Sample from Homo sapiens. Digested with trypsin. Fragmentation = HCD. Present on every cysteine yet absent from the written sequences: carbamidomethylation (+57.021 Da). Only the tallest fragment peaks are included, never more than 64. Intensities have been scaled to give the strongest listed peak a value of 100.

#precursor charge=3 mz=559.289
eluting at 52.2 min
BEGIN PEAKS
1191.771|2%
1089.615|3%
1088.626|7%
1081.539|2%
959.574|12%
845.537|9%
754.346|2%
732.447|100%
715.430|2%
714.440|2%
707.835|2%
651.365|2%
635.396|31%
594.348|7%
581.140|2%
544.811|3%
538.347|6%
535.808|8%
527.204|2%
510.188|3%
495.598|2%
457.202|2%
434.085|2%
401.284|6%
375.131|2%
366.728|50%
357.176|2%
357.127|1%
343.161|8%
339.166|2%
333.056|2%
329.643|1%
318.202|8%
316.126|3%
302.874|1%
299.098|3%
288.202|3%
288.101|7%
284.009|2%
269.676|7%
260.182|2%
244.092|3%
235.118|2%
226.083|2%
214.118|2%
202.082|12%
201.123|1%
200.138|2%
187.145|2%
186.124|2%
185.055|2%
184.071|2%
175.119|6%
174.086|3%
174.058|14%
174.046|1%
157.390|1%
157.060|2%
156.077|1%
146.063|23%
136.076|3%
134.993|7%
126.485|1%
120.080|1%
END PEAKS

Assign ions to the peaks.
175.12 y1; 288.20 y2; 401.28 y3; 538.35 y4; 269.68 y4++; 635.40 y5; 318.20 y5++; 732.45 y6; 366.73 y6++; 845.54 y7; 959.57 y8; 1088.63 y9; 544.81 y9++; 594.35 y10++; 651.37 y11++; 174.06 b1; 288.10 b2; 375.13 b3; 715.43 y6-NH3; 535.81 y9-H2O++; 357.13 b3-H2O; 146.06 a1; 174.09 int. NS-CO; 184.07 int. NS-H2O; 186.12 int. NV-CO; 202.08 int. NS; 214.12 int. NV; 226.08 int. EN-H2O; 235.12 int. PH; 244.09 int. EN; 316.13 int. NSN; 339.17 int. ENL-H2O; 343.16 int. NVE; 357.18 int. ENL; 457.20 int. NVEN

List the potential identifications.
(+42.01)-MNSNVENLPPHIIR
Match probability: 0.99
Other contenders: -

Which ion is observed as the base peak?
At m/z 732.447: y6, corresponding to the last 6 residues (PPHIIR), charge 1+.

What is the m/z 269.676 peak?
m/z 269.676 = y4++; the last 4 residues (HIIR), charge 2+.